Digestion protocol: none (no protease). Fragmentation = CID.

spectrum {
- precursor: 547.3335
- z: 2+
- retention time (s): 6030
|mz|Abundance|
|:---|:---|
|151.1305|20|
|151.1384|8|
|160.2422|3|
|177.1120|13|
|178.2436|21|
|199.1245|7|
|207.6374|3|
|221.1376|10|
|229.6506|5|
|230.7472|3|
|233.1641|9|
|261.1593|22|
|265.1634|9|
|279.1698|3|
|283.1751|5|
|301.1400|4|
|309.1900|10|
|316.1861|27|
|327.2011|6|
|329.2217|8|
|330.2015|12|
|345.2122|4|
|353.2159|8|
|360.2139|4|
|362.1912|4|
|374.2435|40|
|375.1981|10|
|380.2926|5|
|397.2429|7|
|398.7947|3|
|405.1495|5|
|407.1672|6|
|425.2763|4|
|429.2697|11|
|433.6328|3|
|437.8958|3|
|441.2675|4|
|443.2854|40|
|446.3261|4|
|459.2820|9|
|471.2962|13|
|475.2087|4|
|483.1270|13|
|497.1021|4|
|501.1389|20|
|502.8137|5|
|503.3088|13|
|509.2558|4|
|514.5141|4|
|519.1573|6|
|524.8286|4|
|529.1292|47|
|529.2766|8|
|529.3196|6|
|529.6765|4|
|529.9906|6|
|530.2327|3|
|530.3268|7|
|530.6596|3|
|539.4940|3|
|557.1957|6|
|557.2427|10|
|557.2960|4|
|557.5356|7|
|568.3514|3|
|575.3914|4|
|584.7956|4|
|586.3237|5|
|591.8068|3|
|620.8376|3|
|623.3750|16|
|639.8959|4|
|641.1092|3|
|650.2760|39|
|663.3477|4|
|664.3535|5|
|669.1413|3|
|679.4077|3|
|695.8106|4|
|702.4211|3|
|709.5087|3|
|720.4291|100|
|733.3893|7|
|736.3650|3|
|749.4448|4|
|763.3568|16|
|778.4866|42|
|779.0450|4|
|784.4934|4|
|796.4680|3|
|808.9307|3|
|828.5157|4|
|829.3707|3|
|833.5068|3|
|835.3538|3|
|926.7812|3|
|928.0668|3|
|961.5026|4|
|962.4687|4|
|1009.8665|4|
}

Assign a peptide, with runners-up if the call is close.
FLLPPPLPSL
Confidence in the match: probable
Next best: none

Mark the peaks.
233.1641 -> a2 | 261.1593 -> b2 | 316.1861 -> y3 | 374.2435 -> b3 | 429.2697 -> y4 | 471.2962 -> b4 | 568.3514 -> b5 | 623.3750 -> y6 | 702.4211 -> y7-H2O | 720.4291 -> y7 | 778.4866 -> b7 | 833.5068 -> y8

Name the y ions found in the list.
y3, y4, y6, y7 and y8.

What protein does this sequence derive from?
Protein SERAC1 (SERAC1, Q96JX3), residues 192 to 201.

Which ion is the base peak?
Peak m/z 720.4291 -> y7: the last 7 residues (PPPLPSL), charge 1+.

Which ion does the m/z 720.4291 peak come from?
Ion y7 is the peak at m/z 720.4291: the last 7 residues (PPPLPSL), charge 1+.